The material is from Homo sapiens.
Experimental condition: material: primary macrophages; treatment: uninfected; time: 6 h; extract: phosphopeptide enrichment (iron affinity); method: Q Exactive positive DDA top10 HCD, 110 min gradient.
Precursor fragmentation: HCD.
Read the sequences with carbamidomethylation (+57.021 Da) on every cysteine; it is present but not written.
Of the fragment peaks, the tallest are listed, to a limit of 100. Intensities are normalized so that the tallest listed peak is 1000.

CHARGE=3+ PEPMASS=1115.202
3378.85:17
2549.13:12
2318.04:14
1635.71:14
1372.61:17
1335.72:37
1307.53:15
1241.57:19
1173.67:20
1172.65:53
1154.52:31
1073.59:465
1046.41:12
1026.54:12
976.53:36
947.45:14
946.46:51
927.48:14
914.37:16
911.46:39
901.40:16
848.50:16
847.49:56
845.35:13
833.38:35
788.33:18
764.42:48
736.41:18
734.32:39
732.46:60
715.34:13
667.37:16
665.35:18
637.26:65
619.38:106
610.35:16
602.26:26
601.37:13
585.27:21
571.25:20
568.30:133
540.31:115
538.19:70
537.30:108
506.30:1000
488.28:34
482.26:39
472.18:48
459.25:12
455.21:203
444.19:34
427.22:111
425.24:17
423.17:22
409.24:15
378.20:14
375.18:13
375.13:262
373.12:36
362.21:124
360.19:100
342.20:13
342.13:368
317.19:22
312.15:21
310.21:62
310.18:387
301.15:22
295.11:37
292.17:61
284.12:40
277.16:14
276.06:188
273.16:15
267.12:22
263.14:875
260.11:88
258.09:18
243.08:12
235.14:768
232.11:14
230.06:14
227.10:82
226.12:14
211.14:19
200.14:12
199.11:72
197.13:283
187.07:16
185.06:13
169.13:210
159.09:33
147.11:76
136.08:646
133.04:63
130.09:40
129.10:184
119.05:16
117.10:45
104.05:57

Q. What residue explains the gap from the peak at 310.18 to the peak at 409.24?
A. Difference 99.06, in line with valine (V) (residue mass 99.07).

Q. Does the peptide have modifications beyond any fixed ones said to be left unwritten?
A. No modification to report.

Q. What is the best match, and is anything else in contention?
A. VYVCDPVLGDKWDGEGSMYVPEDLLPVYK
Estimated confidence: high

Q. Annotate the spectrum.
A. y1 (147.11); y2 (310.18); y3 (409.24); y4 (506.30); y5 (619.38); y6 (732.46); y7 (847.49); y8 (976.53); y9 (1073.59); y9^2 (537.30); y10 (1172.65); y11 (1335.72); b2 (263.14); b3 (362.21); b5 (637.26); b6 (734.32); b7 (833.38); b8 (946.46); y1-H2O (129.10); y1-NH3 (130.09); y2-H2O (292.17); y4-H2O (488.28); y17-H2O^2 (947.45); a2 (235.14); int(PV-CO) (169.13); int(GE) (187.07); int(PV) (197.13); int(PE-CO) (199.11); int(LP) (211.14); int(PE) (227.10); int(VC-CO) (232.11); int(VC) (260.11); int(MY-CO) (267.12); int(CD) (276.06); int(MY) (295.11); int(PVL) (310.21); int(DPV) (312.15); int(PED) (342.13); int(YVP) (360.19); int(CDP) (373.12); int(VCD) (375.13); int(YVC) (423.17); int(DPVL) (425.24); int(PEDL) (455.21); int(VCDP) (472.18); int(PVLGD) (482.26); int(YVCD) (538.19); int(PEDLL) (568.30); int(PVLGDK) (610.35); int(PEDLLP) (665.35); imm(M) (104.05); imm(C(cam)) (133.04); imm(Y) (136.08); imm(W) (159.09)

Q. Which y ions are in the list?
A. y1, y2, y3, y4, y5, y6, y7, y8, y9, y10 and y11.

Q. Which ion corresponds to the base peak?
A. Ion y4 is the peak at m/z 506.30: the last 4 residues (PVYK), charge 1+.

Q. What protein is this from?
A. Pyridoxal kinase (PDXK, O00764), residues 109 to 137.